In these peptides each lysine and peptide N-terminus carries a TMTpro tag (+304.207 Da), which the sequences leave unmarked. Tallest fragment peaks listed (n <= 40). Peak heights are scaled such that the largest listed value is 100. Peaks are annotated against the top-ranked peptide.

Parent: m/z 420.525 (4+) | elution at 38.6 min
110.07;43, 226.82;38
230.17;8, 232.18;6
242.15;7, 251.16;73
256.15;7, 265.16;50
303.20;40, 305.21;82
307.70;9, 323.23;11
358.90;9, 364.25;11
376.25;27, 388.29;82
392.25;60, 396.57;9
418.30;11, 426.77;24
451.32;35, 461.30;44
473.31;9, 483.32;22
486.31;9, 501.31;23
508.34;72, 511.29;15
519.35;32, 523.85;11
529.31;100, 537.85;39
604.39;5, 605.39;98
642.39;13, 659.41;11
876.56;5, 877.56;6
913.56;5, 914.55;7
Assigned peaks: 451.32 y1 | 508.34 y2 | 605.39 y3 | 303.20 y3^2+ | 519.35 y4^2+ | 392.25 b1 | 529.31 b2 | 265.16 b2^2+ | 642.39 b3 | 537.85 b4^2+ | 358.90 b4^3+ | 511.29 b2-18 | 256.15 b2-18^2+ | 364.25 a1 | 501.31 a2 | 110.07 imm(H) | 305.21 cleaved tag
Peptide call: SHLKPGK (0.99)
Bond coverage: 6 of 6; Organism: Bdellovibrio bacteriovorus; Observed mass: 1678.071 Da

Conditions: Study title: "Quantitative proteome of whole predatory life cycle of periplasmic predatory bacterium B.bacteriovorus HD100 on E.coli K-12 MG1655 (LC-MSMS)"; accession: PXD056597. The sample comes from Bdellovibrio bacteriovorus HD100. The sample: strain: HD100 and K-12 MG1655; material: cell pellet; genotype: wild type; medium: Ca/HEPES buffer. Digested with trypsin. Recorded on Orbitrap Fusion Lumos.